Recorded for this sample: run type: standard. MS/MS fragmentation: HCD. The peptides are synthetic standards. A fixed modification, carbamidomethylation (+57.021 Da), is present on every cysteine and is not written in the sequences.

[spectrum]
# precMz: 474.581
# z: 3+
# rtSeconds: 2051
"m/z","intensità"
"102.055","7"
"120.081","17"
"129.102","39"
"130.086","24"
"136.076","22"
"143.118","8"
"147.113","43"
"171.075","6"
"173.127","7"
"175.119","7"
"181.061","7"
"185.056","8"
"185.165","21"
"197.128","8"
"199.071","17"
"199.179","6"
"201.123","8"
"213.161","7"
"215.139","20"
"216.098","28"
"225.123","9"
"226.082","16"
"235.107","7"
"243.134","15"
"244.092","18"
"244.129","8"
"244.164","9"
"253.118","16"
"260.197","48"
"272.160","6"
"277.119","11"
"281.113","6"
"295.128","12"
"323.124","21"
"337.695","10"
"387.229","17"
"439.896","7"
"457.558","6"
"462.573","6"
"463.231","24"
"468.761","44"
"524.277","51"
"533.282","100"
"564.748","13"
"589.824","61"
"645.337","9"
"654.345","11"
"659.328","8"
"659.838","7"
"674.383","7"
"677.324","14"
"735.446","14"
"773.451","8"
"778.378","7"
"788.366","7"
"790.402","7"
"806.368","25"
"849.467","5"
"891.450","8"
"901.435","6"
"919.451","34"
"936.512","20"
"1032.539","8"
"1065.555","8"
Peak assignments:
y1+: 147.11
y2+: 260.20
y5+: 674.38
y5++: 337.70
y6+: 773.45
y6++: 387.23
y7+: 936.51
y7++: 468.76
y8+: 1065.56
y8++: 533.28
y9++: 589.82
y10++: 654.35
b2+: 244.09
y1-H2O+: 129.10
y1-NH3+: 130.09
y8-H2O++: 524.28
y10-H2O++: 645.34
b2-H2O+: 226.08
a2+: 216.10
EL-CO internal: 215.14
EL-H2O internal: 225.12
EL internal: 243.13
imm(E): 102.06
imm(Y): 136.08
Ranking: {"NELEYVREELK": "99%"}
PTMs: none | Chemical formula: C62H100N16O22 | Calculated monoisotopic mass: 1420.7198 Da | Matched intensity: 60% | Backbone bonds with an ion: 8 of 10 | Measured neutral mass: 1420.721 Da